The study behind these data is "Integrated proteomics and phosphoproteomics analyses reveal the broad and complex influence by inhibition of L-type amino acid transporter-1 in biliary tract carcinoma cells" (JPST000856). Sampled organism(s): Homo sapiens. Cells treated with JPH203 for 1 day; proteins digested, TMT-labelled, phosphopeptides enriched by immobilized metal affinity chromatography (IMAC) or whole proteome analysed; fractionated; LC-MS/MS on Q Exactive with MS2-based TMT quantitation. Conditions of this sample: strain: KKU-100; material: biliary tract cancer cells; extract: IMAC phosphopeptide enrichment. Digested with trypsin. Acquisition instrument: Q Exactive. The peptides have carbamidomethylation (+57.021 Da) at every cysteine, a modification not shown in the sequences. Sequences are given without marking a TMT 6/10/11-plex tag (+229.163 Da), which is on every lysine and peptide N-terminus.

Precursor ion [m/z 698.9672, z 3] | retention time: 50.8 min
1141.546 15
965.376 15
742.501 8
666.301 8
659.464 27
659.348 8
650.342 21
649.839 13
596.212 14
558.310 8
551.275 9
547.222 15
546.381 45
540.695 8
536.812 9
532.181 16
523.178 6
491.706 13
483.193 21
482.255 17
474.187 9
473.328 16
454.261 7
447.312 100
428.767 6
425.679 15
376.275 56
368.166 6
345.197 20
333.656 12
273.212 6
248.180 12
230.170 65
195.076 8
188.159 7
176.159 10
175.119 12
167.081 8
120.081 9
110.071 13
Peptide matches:
- DHS(ph)DS(ph)DDQM(ox)LVAK (confidence 99%)
Mods: phosphorylation on S3, phosphorylation on S5 and oxidation on M9; Calculated monoisotopic mass: 2093.8784 Da; Intensity explained: 60%; From protein: G patch domain-containing protein 2 (GPATCH2, Q9NW75); Residues: 113-125; Protein's organism: Homo sapiens; Measured neutral mass: 2093.880 Da
Ions assigned: 376.275 = y1; 447.312 = y2; 546.381 = y3; 659.464 = y4; 666.301 = y9²⁺; 345.197 = b1; 482.255 = b2; 742.501 = y5-CH4SO; 551.275 = b3-H3PO4; 333.656 = b4-H3PO4²⁺; 532.181 = b7-H3PO4²⁺; 596.212 = b8-H3PO4²⁺; 454.261 = a2; 110.071 = imm. H; 230.170 = cleaved tag